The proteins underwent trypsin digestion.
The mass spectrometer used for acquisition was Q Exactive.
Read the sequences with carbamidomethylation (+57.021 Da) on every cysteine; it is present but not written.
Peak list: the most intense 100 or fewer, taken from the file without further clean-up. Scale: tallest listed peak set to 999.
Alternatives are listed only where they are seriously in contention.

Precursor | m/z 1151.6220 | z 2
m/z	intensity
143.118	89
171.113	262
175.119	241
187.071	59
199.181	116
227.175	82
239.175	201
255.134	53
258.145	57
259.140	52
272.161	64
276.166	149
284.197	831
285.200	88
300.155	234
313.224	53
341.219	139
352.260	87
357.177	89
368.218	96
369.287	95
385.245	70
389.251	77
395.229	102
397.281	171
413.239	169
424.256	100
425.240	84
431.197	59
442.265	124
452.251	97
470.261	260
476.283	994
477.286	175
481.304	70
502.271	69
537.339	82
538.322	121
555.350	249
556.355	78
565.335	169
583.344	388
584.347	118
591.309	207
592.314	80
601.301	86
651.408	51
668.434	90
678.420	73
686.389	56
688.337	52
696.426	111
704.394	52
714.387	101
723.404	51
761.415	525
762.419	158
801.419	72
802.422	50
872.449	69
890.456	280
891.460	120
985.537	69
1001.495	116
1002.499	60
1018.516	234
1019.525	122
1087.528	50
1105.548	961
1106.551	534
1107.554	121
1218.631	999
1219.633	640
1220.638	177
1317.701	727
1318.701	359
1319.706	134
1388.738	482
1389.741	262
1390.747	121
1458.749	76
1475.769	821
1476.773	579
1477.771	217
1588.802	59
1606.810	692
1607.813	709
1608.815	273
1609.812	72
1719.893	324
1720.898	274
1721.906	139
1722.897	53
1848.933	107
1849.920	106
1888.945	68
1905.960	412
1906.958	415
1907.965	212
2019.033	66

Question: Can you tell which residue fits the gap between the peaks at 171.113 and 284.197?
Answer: Taking the difference yields 113.084, in agreement with leucine or isoleucine (L/I), residue mass 113.084.

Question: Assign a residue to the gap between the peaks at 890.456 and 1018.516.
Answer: Between the peaks lies a gap of 128.060, matching glutamine (Q), for which the residue mass is 128.059.

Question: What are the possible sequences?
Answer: GLLIGEIMSAVLSQEGIDSLTR 99%

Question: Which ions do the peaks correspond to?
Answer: 175.119 y1 +R, 276.166 y2 +T, 389.251 y3 +L, 476.283 y4 +S, 591.309 y5 +D, 704.394 y6 +I, 761.415 y7 +G, 890.456 y8 +E, 1018.516 y9 +Q, 1105.548 y10 +S, 1218.631 y11 +L, 1317.701 y12 +V, 1388.738 y13 +A, 1475.769 y14 +S, 1606.810 y15 +M, 1719.893 y16 +I, 1848.933 y17 +E, 1905.960 y18 +G, 2019.033 y19 +I, 171.113 b2 +GL, 284.197 b3 +L, 397.281 b4 +I, 583.344 b6 +GE, 696.426 b7 +I, 985.537 b10 +MSA, 259.140 y2-NH3, 686.389 y6-H2O, 872.449 y8-H2O, 1001.495 y9-NH3, 1087.528 y10-H2O, 601.301 y11-NH3++, 1458.749 y14-NH3, 1588.802 y15-H2O, 1888.945 y18-NH3, 565.335 b6-H2O, 678.420 b7-H2O, 143.118 a2, 369.287 a4, 555.350 a6, 668.434 a7, 187.071 internal GE, 199.181 internal LL-CO, 227.175 internal LL, 258.145 internal SAV, 300.155 internal IGE, 413.239 internal LIGE, 431.197 internal GEIM, 285.200 b3 iso1, 477.286 y4 iso1, 556.355 a6 iso1, 584.347 b6 iso1, 592.314 y5 iso1, 762.419 y7 iso1, 891.460 y8 iso1, 1002.499 y9-NH3 iso1, 1019.525 y9 iso1, 1106.551 y10 iso1, 1107.554 y10 iso2, 1219.633 y11 iso1, 1220.638 y11 iso2, 1318.701 y12 iso1, 1319.706 y12 iso2, 1389.741 y13 iso1, 1390.747 y13 iso2, 1476.773 y14 iso1, 1477.771 y14 iso2, 1607.813 y15 iso1, 1608.815 y15 iso2, 1609.812 y15 iso3, 1720.898 y16 iso1, 1721.906 y16 iso2, 1722.897 y16 iso3, 1906.958 y18 iso1, 1907.965 y18 iso2

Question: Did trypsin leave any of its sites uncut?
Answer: No.

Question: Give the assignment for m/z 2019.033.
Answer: The peak at m/z 2019.033 is y19: the last 19 residues (IGEIMSAVLSQEGIDSLTR), charge 1+.

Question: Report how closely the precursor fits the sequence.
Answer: Error in ppm: +1.9 (calculated m/z 1151.6198).

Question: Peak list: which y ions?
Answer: y1, y2, y3, y4, y5, y6, y7, y8, y9, y10, y11, y12, y13, y14, y15, y16, y17, y18 and y19.